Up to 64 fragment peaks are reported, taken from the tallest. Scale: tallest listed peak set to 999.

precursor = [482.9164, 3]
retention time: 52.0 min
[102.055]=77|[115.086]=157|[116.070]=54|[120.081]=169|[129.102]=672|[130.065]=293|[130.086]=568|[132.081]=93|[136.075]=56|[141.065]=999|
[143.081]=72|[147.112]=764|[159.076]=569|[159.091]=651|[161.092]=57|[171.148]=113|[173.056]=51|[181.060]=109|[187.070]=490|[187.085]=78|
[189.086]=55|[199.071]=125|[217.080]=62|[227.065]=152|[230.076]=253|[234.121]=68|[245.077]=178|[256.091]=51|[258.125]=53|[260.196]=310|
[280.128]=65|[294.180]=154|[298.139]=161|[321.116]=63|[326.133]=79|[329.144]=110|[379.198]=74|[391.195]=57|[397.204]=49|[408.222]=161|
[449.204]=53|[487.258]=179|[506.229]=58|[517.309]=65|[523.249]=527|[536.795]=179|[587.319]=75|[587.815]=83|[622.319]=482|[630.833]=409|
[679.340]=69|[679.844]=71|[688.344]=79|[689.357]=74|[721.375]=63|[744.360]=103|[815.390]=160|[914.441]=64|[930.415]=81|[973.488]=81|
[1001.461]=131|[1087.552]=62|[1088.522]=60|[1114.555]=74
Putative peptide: ADSTVNRGEAWLK
Estimated probability: 99%
Elemental formula: C62H99N19O21 | Theoretical neutral mass: 1445.7263 Da | Mass error: +0.7 ppm | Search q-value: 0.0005 | Neutral mass: 1445.727 Da
Peaks accounted for:
[102.055]=77 (imm E)|[115.086]=157 (none)|[116.070]=54 (none)|[120.081]=169 (none)|[129.102]=672 (y1-18)|[130.065]=293 (none)|[130.086]=568 (y1-17)|[132.081]=93 (none)|[136.075]=56 (none)|[141.065]=999 (none)|
[143.081]=72 (none)|[147.112]=764 (y1)|[159.076]=569 (a2)|[159.091]=651 (imm W)|[161.092]=57 (ST-28 internal)|[171.148]=113 (none)|[173.056]=51 (none)|[181.060]=109 (none)|[187.070]=490 (b2)|[187.085]=78 (none)|
[189.086]=55 (ST internal)|[199.071]=125 (none)|[217.080]=62 (none)|[227.065]=152 (none)|[230.076]=253 (none)|[234.121]=68 (none)|[245.077]=178 (none)|[256.091]=51 (b3-18)|[258.125]=53 (none)|[260.196]=310 (y2)|
[280.128]=65 (none)|[294.180]=154 (none)|[298.139]=161 (none)|[321.116]=63 (none)|[326.133]=79 (none)|[329.144]=110 (none)|[379.198]=74 (none)|[391.195]=57 (none)|[397.204]=49 (none)|[408.222]=161 (none)|
[449.204]=53 (none)|[487.258]=179 (y8^2+)|[506.229]=58 (none)|[517.309]=65 (y4)|[523.249]=527 (none)|[536.795]=179 (y9^2+)|[587.319]=75 (y10^2+)|[587.815]=83 (none)|[622.319]=482 (y11-17^2+)|[630.833]=409 (y11^2+)|
[679.340]=69 (y12-18^2+)|[679.844]=71 (y12-17^2+)|[688.344]=79 (y12^2+)|[689.357]=74 (none)|[721.375]=63 (none)|[744.360]=103 (b7)|[815.390]=160 (none)|[914.441]=64 (none)|[930.415]=81 (b9)|[973.488]=81 (none)|
[1001.461]=131 (b10)|[1087.552]=62 (none)|[1088.522]=60 (none)|[1114.555]=74 (none)

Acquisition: Digest: trypsin. The measurements used Q Exactive as the mass spectrometer and HCD for fragmentation.